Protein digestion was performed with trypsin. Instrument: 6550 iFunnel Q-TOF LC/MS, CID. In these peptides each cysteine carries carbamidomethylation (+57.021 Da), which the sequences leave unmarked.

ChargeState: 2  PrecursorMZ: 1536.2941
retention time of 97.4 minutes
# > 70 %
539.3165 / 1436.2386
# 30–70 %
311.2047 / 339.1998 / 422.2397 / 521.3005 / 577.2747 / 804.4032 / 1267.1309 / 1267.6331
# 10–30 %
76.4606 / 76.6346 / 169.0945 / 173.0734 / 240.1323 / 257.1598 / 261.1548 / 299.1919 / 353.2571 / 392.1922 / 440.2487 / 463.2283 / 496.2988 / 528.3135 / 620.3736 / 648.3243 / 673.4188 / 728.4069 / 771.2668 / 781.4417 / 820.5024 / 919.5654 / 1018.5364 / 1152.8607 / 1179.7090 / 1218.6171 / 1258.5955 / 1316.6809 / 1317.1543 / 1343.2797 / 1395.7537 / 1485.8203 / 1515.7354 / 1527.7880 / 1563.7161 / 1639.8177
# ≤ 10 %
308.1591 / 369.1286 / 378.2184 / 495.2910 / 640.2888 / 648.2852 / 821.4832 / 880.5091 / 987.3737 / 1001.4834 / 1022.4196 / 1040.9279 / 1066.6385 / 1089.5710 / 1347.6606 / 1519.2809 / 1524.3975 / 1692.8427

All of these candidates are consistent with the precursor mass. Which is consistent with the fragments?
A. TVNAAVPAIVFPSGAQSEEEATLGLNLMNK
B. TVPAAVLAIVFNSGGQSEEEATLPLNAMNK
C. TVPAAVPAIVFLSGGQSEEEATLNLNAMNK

Option C. b and y ions that find a matching peak: 4 for A, 9 for B and 19 for C.

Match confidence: 0.99
Ion assignments: 240.1323 (int. PAA), 261.1548 (y(2)), 339.1998 (int. VPAA), 392.1922 (y(3)), 422.2397 (b(5)-H2O), 440.2487 (b(5)), 463.2283 (y(4)), 521.3005 (b(6)-H2O), 528.3135 (int. PAIVF), 539.3165 (b(6)), 577.2747 (y(5)), 804.4032 (y(7)), 820.5024 (b(9)), 919.5654 (b(10)), 1018.5364 (y(9)), 1066.6385 (b(11)), 1089.5710 (y(10)), 1179.7090 (b(12)), 1218.6171 (y(11)), 1258.5955 (y(24)-NH3^2+), 1267.1309 (y(24)^2+), 1267.6331 (y(24)^2+ isotope), 1316.6809 (y(25)^2+), 1347.6606 (y(12)), 1436.2386 (y(28)^2+), 1527.7880 (parent-NH3^2+), 1563.7161 (y(14))